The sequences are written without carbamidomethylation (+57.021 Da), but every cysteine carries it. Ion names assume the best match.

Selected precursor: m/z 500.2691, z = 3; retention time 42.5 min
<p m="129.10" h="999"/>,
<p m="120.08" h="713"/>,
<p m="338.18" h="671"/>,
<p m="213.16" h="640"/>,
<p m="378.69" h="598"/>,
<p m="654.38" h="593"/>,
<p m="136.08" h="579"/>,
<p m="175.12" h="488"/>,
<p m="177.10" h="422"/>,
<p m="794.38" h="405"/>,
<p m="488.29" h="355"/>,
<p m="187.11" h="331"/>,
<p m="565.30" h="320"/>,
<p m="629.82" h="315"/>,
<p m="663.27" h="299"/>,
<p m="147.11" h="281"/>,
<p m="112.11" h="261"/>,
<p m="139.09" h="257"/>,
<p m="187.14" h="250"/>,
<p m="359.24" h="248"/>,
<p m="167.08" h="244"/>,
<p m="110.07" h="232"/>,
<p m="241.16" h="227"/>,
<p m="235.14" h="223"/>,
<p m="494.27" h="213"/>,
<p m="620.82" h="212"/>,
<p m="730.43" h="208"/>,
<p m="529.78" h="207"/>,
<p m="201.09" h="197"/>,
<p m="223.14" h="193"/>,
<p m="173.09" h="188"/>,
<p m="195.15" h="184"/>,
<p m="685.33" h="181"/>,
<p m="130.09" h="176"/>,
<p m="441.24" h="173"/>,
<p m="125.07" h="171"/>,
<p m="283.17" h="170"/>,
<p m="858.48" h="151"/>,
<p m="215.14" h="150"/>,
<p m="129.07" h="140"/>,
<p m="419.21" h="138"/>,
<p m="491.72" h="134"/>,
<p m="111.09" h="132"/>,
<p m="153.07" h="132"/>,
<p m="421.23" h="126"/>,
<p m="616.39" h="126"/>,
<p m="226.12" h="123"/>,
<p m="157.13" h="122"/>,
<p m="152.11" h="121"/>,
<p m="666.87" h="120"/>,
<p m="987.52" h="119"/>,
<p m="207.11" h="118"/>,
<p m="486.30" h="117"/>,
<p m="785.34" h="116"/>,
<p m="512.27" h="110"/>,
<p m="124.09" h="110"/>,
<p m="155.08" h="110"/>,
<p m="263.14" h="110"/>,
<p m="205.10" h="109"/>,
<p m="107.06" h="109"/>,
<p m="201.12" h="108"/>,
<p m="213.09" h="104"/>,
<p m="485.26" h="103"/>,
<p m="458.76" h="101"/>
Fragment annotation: y1 (175.12) | y3 (359.24) | y4 (488.29) | y5 (616.39) | y6 (730.43) | y7 (858.48) | y8 (987.52) | y8^2 (494.27) | y9^2 (529.78) | y10^2 (565.30) | y11^2 (629.82) | b2 (241.16) | b4 (441.24) | b5 (512.27) | y7-NH3^2 (421.23) | y8-H2O^2 (485.26) | y11-H2O^2 (620.82) | b2-H2O (223.14) | a1 (112.11) | a2 (213.16)
Candidate: [+26.0157]-LTEAAEQNKEAIR (confidence 0.85) or other (confidence 0.15)
Modified residues: an acetaldehyde adduct on the N-terminus
Theoretical neutral mass: 1497.7787 Da
Matched intensity: 31%
Backbone bonds with an ion: 10 of 12
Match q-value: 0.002
Precursor neutral mass: 1497.785 Da
Residues whose order the peaks leave open: L1-T2, A11-I12

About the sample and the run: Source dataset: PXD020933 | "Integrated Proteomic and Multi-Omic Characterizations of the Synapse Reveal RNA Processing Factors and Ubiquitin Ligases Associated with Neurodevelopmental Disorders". Species in the dataset: Homo sapiens and Mus musculus. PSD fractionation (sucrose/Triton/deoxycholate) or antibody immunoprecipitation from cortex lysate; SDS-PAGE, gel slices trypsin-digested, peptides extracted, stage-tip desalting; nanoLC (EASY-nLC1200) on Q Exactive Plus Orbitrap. Recorded for this sample: material: cortex; genotype: wild type; treatment: immunoprecipitation with anti-CUL3; time: adult; extract: immunoprecipitate. The digestion used trypsin. Fragmentation method: HCD.